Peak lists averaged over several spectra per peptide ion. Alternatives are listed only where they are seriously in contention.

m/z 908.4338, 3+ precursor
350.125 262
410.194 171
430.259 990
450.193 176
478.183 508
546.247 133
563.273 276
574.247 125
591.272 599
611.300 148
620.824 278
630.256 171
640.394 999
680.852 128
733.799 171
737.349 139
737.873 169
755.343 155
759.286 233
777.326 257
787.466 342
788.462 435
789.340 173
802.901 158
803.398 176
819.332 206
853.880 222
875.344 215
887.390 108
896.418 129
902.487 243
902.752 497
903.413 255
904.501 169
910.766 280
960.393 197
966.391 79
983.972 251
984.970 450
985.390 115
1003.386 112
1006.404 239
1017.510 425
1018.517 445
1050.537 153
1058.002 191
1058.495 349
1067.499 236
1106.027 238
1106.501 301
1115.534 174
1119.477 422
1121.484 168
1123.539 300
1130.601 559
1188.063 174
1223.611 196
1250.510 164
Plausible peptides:
1. DYAGAIGEDNIMNTQLDDFPLPSVK: 99%
PTMs: none | Share of listed intensity explained: 59% | Residues whose order the peaks leave open: D1-A3, G4-A5, G7-E8, D9-N10, N13-Q15, P20-L21, P22-K25
Assignments:
430.259 → y4
640.394 → y6
787.466 → y7
902.487 → y8
1017.510 → y9
1130.601 → y10
737.349 → y13²⁺
802.901 → y14²⁺
1123.539 → y20²⁺
350.125 → b3
478.183 → b5
591.272 → b6
777.326 → b8
1006.404 → b10
1119.477 → b11
1250.510 → b12
620.824 → y11-H2O²⁺
1058.002 → y19-H2O²⁺
1058.495 → y19-NH3²⁺
630.256 → b7-H2O
450.193 → a5
563.273 → a6
902.752 → precursor-NH3³⁺
803.398 → y14²⁺+i
1018.517 → y9+i

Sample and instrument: The biological source of the sample is Zea mays. Fragmentation method: CID.